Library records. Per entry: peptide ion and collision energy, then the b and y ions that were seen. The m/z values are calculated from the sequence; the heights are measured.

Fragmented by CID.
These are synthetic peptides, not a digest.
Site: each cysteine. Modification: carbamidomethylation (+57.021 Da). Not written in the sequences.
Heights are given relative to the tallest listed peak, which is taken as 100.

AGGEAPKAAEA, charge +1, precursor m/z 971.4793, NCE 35
386.1670 (3.0) b5+
483.2198 (4.0) b6+
489.2667 (5.0) y5+
586.3195 (100.0) y6+
611.3148 (8.0) b7+
657.3566 (32.0) y7+
682.3519 (50.0) b8+
753.3890 (69.0) b9+
843.4207 (15.0) y9+
882.4316 (93.0) b10+
900.4421 (7.0) y10+

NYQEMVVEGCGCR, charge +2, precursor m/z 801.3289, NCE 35
335.1496 (2.0) y2+
392.1711 (12.0) y3+
406.1721 (5.0) b3+
419.1707 (1.0) y7++
468.7049 (2.0) y8++
535.2147 (12.0) b4+
552.2017 (16.0) y4+
598.7465 (5.0) y10++
609.2232 (100.0) y5+
662.7758 (27.0) y11++
666.2552 (19.0) b5+
738.2657 (83.0) y6+
744.3074 (11.0) y12++
765.3236 (59.0) b6+
837.3342 (89.0) y7+
864.3920 (32.0) b7+
936.4026 (41.0) y8+
993.4346 (40.0) b8+
1050.4561 (9.0) b9+
1067.4431 (27.0) y9+
1196.4857 (24.0) y10+
1210.4867 (9.0) b10+
1267.5082 (3.0) b11+
1324.5443 (11.0) y11+
1427.5388 (5.0) b12+

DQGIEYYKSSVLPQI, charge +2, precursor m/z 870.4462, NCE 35
301.1143 (2.0) b3+
357.2133 (51.0) y3+
414.1983 (2.0) b4+
470.2973 (17.0) y4+
543.2409 (2.0) b5+
569.3657 (2.0) y5+
692.3432 (2.0) b12++
706.3043 (4.0) b6+
740.8696 (2.0) b13++
743.4298 (3.0) y7+
748.9034 (2.0) y13++
804.8989 (9.0) b14++
812.9327 (2.0) y14++
997.4625 (3.0) b8+
1034.5880 (10.0) y9+
1084.4945 (2.0) b9+
1171.5266 (3.0) b10+
1197.6514 (8.0) y10+
1270.5950 (25.0) b11+
1326.6940 (12.0) y11+
1383.6791 (100.0) b12+
1496.7996 (1.0) y13+

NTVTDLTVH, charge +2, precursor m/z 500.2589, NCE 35
156.0768 (3.0) y1+
216.0979 (34.0) b2+
255.1452 (3.0) y2+
315.1663 (24.0) b3+
343.1794 (4.0) y6++
356.1928 (10.0) y3+
392.7136 (3.0) y7++
416.2140 (8.0) b4+
443.2375 (7.0) y8++
469.2769 (14.0) y4+
531.2409 (4.0) b5+
584.3038 (13.0) y5+
644.3250 (5.0) b6+
685.3515 (100.0) y6+
784.4199 (66.0) y7+
844.4411 (1.0) b8+

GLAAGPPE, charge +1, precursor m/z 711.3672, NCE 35
245.1132 (16.0) y2+
342.1660 (100.0) y3+
399.1874 (31.0) y4+
467.2613 (11.0) b6+
470.2245 (17.0) y5+
541.2617 (11.0) y6+
564.3140 (4.0) b7+